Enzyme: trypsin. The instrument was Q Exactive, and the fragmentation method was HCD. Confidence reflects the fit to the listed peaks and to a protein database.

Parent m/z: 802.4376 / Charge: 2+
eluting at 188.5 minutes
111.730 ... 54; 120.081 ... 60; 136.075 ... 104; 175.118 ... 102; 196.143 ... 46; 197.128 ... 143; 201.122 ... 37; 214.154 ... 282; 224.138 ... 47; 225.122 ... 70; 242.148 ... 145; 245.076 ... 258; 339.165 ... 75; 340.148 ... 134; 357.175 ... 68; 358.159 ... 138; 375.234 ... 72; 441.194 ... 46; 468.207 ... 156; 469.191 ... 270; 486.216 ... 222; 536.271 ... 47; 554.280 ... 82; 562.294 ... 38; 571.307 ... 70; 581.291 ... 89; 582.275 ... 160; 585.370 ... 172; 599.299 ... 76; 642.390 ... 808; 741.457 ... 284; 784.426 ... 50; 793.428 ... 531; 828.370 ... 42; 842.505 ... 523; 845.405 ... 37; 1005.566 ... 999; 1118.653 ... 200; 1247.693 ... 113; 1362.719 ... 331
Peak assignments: 175.118 = y1+ | 375.234 = y3+ | 585.370 = y5+ | 642.390 = y6+ | 741.457 = y7+ | 842.505 = y8+ | 1005.566 = y9+ | 1118.653 = y10+ | 1247.693 = y11+ | 1362.719 = y12+ | 242.148 = b2+ | 357.175 = b3+ | 486.216 = b4+ | 599.299 = b5+ | 224.138 = b2-H2O+ | 225.122 = b2-NH3+ | 339.165 = b3-H2O+ | 340.148 = b3-NH3+ | 468.207 = b4-H2O+ | 469.191 = b4-NH3+ | 581.291 = b5-H2O+ | 582.275 = b5-NH3+ | 845.405 = b7-H2O+ | 214.154 = a2+ | 571.307 = a5+ | 793.428 = precursor-H2O++ | 201.122 = int TV | 245.076 = int DE | 358.159 = int LDE | 136.075 = Imm-Y
Leading candidate: QLDEIYTVGPISIR
Probability correct: 0.99
Mods: none
Precursor neutral mass: 1602.861 Da
Residues the ladder does not order: Q1-L2, P10-I11, S12-I13